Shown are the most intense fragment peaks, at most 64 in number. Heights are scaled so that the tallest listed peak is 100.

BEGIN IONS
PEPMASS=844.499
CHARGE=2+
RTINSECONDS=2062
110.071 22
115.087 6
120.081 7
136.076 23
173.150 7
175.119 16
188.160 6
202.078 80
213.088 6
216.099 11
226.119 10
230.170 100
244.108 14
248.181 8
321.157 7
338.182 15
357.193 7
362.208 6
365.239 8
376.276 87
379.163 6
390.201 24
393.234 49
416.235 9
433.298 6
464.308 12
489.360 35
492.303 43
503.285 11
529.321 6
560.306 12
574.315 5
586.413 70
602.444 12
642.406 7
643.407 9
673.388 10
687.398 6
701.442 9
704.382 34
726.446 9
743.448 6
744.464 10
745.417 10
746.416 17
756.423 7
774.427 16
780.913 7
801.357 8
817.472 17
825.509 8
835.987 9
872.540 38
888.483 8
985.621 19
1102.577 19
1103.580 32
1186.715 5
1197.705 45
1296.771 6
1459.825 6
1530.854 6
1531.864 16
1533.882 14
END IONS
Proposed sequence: [+229.1629]-C[+57.0215]IGITNVDPIK[+229.1629] 90%
Modifications: a TMT 6/10/11-plex tag on the N-terminus, carbamidomethylation on C1 and a TMT 6/10/11-plex tag on K11 | Molecular formula: C69[13C]8H132N16[15N]2O21S | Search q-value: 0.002 | Precursor neutral mass: 1686.983 Da | Order taken from the database: T5-N6
Peaks accounted for: 230.170 (whole tag); 376.276 (y1); 586.413 (y3); 489.360 (y2); 390.201 (b1); 1102.577 (b8); 560.306 (b3); 503.285 (b2); 673.388 (b4); 835.987 (precursor-NH3^2+); 701.442 (y4); 888.483 (b6); 756.423 (b5-H2O); 362.208 (a1)

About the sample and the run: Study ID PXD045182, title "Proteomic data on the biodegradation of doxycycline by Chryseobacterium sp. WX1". The sample was taken from Chryseobacterium sp. P567. The sample: strain: WX1; material: cells; time: 24 h; medium: doxycycline degradation medium. Enzyme: trypsin. Instrument and fragmentation method: Orbitrap Exploris 480, HCD.